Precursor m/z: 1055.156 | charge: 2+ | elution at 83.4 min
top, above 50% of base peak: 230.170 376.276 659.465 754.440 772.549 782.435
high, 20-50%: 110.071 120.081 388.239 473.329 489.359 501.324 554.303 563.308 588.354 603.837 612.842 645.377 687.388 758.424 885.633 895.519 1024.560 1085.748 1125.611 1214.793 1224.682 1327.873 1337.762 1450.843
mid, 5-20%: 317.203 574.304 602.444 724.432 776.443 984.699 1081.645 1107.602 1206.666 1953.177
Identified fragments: immonium H = 110.071; tag ion = 230.170; b1 = 317.203; y1 = 376.276; b2 = 388.239; a3 = 473.329; y2 = 489.359; b3 = 501.324; b9-H2O^2 = 554.303; b9^2 = 563.308; b4 = 588.354; y3 = 602.444; b10-H2O^2 = 603.837; b10^2 = 612.842; b5 = 645.377; y4 = 659.465; b13^2 = 754.440; y5 = 772.549; b6 = 782.435; y6 = 885.633; b7 = 895.519; y7 = 984.699; b8 = 1024.560; y8 = 1085.748; b9-H2O = 1107.602; b9 = 1125.611; b10-H2O = 1206.666; y9 = 1214.793; b10 = 1224.682; y10 = 1327.873; b11 = 1337.762; b12 = 1450.843
Top hit: (+229.16)-SALSGHLETVILGLLK(+229.16) (prob. 99%)
Mods: a TMT 6/10/11-plex tag on the N-terminus and a TMT 6/10/11-plex tag on K16
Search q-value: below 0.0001
Source protein: Annexin A2 (Anxa2, P07356)
Location: 89-104
Species: Mus musculus
Neutral mass: 2108.297 Da
Stretches of unproven order: none

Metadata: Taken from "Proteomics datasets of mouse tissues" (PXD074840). Derived from Mus musculus. Recorded for this sample: strain: C57BL/6N; sex: male and female mixed in TMT set. Digestion protease: trypsin. Setup: Orbitrap Exploris 240, HCD.